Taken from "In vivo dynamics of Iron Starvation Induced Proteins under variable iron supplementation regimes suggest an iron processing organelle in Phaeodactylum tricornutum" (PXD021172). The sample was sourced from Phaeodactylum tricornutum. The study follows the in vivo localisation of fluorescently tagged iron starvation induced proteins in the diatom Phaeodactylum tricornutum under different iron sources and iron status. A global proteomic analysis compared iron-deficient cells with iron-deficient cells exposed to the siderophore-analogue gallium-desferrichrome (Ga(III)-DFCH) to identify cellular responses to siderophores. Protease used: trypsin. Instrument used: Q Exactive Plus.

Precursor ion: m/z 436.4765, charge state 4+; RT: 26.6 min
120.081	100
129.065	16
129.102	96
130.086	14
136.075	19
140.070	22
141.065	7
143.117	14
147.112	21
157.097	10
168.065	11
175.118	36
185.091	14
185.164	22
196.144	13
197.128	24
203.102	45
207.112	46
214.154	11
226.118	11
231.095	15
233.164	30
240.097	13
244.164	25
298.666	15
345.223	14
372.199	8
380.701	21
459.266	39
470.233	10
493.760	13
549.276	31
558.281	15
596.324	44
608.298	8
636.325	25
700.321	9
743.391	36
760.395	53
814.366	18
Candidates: {"TEQLGVEDKFHNAVR": "confident"}
Mods: none
Mass error: +1.2 ppm
Bond coverage: 9 of 14
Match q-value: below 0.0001
From protein: Zeta-carotene desaturase, chloroplastic/chromoplastic (ZDS, B7FPC4)
Location: 197-211
Species: Phaeodactylum tricornutum
Precursor neutral mass: 1741.877 Da
Order taken from the database: T1-E2, Q3-L4, G5-V6, D8-K9, A13-V14
Ion assignments:
120.081: F immonium
129.102: int(GV-CO)
203.102: a2
596.324: y5
459.266: y4
175.118: y1
743.391: y6
549.276: y9-H2O 2+
636.325: y11 2+
558.281: y9 2+
231.095: b2
298.666: y5 2+
345.223: y3
493.760: y8 2+
157.097: int(GV)
372.199: y6 2+